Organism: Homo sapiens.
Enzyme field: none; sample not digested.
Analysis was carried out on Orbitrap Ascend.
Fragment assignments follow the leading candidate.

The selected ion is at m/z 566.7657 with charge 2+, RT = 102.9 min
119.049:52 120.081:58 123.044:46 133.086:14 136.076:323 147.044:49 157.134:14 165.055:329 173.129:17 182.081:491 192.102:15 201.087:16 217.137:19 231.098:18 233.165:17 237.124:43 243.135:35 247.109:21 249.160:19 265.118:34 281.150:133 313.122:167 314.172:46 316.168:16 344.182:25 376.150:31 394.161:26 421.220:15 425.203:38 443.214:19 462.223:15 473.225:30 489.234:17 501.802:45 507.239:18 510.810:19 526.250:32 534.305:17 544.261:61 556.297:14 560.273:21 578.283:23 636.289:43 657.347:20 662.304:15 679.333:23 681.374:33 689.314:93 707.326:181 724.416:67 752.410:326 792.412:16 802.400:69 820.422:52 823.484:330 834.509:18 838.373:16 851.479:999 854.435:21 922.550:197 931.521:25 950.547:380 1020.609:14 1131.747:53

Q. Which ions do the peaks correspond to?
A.
y1 +Y 182.08
y2 +M 313.12
b2 +YT 265.12
b3 +E 394.16
b5 +LE 636.29
b6 +A 707.33
b2-H2O 247.11
b3-H2O 376.15
b4-H2O 489.23
b6-H2O 689.31
b7-H2O 802.40
a2 237.12
a6 679.33
internal-LEA 314.17
internal-AIM 316.17
internal-TEL 344.18
internal-ELEA 443.21
internal-TELE 473.23
Imm-Y 136.08

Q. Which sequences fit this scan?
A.
* YTELEAIMY: confident
Probable co-eluting peptide: TYRLFAVVY (2+), giving y2 281.15, b3 421.22, b4 534.31, b5 681.37, b6 752.41, b7 851.48, b8 950.55